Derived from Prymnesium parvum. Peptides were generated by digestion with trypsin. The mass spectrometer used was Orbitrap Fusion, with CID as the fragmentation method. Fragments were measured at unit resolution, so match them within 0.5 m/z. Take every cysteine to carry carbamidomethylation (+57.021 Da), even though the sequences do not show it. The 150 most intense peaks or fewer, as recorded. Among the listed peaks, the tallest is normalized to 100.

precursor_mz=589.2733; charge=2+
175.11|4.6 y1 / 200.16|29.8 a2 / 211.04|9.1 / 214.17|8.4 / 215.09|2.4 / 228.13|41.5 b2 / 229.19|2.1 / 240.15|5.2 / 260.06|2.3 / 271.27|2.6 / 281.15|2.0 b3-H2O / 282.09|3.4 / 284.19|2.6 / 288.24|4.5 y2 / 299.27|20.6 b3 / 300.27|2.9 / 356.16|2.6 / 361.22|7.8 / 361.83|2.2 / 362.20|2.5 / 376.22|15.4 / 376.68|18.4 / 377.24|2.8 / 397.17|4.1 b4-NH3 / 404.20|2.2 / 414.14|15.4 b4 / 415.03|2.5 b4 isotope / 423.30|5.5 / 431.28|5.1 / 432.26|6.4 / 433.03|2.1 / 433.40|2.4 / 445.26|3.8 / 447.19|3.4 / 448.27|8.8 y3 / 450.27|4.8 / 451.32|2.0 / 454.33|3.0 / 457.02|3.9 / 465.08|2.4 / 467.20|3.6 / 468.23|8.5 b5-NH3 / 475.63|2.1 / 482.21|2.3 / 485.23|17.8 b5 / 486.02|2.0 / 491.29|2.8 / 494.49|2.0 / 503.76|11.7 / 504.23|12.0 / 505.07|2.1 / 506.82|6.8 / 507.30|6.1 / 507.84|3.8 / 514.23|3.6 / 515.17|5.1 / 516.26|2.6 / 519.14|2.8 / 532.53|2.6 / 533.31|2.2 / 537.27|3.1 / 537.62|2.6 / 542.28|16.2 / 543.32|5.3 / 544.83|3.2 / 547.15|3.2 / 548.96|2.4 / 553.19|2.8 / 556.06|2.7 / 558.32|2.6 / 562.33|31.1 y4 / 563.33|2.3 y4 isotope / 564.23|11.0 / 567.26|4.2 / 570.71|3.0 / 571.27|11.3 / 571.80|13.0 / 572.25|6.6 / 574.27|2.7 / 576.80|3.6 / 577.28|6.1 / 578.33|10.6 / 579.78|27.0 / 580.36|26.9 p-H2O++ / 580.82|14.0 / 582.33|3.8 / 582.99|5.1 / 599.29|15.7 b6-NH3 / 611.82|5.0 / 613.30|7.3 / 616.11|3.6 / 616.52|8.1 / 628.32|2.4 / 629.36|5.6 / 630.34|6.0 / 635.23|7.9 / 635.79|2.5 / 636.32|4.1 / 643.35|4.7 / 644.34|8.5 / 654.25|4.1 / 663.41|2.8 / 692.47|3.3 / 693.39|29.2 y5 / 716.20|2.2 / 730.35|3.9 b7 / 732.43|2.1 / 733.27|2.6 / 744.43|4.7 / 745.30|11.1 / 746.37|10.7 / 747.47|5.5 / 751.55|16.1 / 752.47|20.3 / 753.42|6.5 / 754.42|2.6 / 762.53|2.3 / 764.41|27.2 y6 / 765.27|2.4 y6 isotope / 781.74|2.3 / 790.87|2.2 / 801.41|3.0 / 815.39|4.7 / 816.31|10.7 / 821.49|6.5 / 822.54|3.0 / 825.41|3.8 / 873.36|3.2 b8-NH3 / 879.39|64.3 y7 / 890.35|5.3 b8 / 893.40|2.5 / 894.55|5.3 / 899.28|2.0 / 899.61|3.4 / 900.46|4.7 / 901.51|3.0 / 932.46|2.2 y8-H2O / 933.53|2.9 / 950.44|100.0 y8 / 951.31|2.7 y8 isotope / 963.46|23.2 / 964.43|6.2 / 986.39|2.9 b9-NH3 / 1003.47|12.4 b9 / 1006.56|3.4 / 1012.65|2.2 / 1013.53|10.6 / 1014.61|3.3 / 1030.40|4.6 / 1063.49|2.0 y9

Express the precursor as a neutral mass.
1176.532 Da, obtained as 2 × (m/z − 1.00728).

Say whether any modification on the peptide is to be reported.
No.

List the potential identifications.
NLADAMNCLR
Estimated confidence: secure

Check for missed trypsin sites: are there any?
None were missed.

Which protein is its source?
T-complex protein 1 subunit gamma (AB1Y20_007381, A0AB34IXD6), residues 392 to 401.